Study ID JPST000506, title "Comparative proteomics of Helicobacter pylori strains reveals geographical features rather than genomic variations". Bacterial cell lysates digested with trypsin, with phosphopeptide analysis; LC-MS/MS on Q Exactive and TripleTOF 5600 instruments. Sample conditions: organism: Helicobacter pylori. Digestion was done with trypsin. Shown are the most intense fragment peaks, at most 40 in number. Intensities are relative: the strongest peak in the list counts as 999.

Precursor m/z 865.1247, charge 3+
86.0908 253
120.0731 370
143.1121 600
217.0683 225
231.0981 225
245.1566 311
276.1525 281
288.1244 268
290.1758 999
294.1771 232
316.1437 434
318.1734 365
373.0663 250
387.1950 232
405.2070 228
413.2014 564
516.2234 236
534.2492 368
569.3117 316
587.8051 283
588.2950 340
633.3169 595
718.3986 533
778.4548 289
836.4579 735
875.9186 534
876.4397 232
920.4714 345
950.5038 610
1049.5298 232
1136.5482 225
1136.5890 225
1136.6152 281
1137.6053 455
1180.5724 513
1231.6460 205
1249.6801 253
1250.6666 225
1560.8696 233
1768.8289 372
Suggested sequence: (+57.02)-LFSEVIESAPTILWNGPLGVHEK [20%] or (+57.02)-LFSEVIESAPTIIWNGPLGVHEK [20%]
The sequence fits with Ile and with Leu.
Ions assigned for the first candidate: 276.1525 (y2); 387.1950 (b3-18); 405.2070 (b3); 534.2492 (b4); 569.3117 (y5); 633.3169 (b5); 836.4579 (y8); 950.5038 (y9); 1136.5890 (y10); 1231.6460 (y11-18); 1249.6801 (y11); 1560.8696 (y14)